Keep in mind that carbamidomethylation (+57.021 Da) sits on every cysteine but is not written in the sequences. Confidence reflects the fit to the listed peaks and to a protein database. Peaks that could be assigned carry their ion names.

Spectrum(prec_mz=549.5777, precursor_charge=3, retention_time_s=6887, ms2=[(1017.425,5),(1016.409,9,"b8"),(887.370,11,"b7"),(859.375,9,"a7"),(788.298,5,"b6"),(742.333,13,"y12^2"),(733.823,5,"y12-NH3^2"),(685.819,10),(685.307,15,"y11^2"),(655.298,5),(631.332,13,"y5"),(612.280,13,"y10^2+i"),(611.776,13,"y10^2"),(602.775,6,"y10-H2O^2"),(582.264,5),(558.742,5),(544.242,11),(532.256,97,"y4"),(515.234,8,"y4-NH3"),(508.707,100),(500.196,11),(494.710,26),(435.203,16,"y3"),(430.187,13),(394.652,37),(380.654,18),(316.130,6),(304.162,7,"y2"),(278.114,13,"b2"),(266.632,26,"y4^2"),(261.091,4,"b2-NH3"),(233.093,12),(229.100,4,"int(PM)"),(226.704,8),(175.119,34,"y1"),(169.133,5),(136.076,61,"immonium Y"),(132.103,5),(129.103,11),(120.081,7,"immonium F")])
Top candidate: YNFPVEVEVPMER and a calcium ion in place of two protons (+37.947 Da), position not fixed by the fragments
Confidence in the match: 90%
Precursor neutral mass: 1645.711 Da

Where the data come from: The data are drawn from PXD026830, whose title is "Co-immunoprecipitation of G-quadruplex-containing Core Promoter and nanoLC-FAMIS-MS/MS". Source species: Homo sapiens. The sample: strain: HEK293T; material: nuclear extract; extract: pull-down with biotinylated G4-containing core promoter DNA; treatment: vehicle (DMSO). The proteins had been digested by trypsin. Instrument: Orbitrap Exploris 480, HCD.